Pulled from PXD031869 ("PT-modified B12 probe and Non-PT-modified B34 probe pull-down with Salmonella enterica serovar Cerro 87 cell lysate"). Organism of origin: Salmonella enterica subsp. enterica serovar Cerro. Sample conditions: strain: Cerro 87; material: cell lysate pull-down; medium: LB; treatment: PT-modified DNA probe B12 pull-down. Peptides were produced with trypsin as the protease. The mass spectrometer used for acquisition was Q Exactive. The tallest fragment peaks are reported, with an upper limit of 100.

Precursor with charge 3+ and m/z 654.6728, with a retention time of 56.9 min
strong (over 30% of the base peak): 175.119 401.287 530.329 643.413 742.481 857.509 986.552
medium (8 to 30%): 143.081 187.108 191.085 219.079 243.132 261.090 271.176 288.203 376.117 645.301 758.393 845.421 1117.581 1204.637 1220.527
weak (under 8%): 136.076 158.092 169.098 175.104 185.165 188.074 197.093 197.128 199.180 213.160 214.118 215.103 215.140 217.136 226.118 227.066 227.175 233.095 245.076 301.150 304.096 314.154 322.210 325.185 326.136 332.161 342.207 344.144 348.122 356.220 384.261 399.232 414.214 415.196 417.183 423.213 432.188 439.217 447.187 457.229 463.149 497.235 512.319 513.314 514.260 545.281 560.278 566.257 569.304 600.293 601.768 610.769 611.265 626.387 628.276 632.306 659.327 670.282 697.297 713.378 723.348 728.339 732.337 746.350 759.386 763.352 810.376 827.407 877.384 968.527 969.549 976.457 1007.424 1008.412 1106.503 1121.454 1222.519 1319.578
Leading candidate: VNKGDMLSMEDVLEILR
P(correct): 0.99
PTMs: none | Chemical formula: C83H144N22O28S2 | Precursor error: +0.2 ppm | Intensity explained: 84% | Bonds covered: 14 of 16 | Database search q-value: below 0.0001 | Precursor neutral mass: 1960.997 Da | Order not fixed by the main ion series: V1-N2, K3-G4
Peak labels: y1-NH3 158.092; y1 175.119; internal-VL-CO 185.165; internal-DV-CO 187.108; internal-SM-CO 191.085; b2-NH3 197.093; internal-IL-CO 199.180; internal-VL 213.160; b2 214.118; internal-DV 215.103; internal-LE-CO 215.140; internal-SM 219.079; internal-ED-H2O 227.066; internal-IL 227.175; internal-ME-CO 233.095; internal-LE 243.132; internal-ED 245.076; internal-ME 261.090; y2-NH3 271.176; y2 288.203; internal-KGD 301.150; internal-GDM 304.096; internal-MLS-H2O 314.154; y5^2+ 322.210; b3-NH3 325.185; internal-EDV-H2O 326.136; internal-MLS 332.161; internal-EDV 344.144; internal-SME 348.122; internal-LEI 356.220; internal-MED 376.117; y3-NH3 384.261; b4 399.232; y3 401.287; internal-NKGD 415.196; b8^2+ 423.213; internal-KGDM 432.188; internal-DMLS 447.187; internal-EDVL 457.229; internal-SMED 463.149; b5-NH3 497.235; y4-H2O 512.319; b5 514.260; y4 530.329; b11-H2O^2+ 601.768; b11^2+ 610.769; b11^2+ iso1 611.265; y5-NH3 626.387; b6-NH3 628.276; y5 643.413; b6 645.301; y6 742.481; b7 758.393; b8-H2O 827.407; b8 845.421; y7 857.509; b9 976.457; y8 986.552; y9 1117.581; b11 1220.527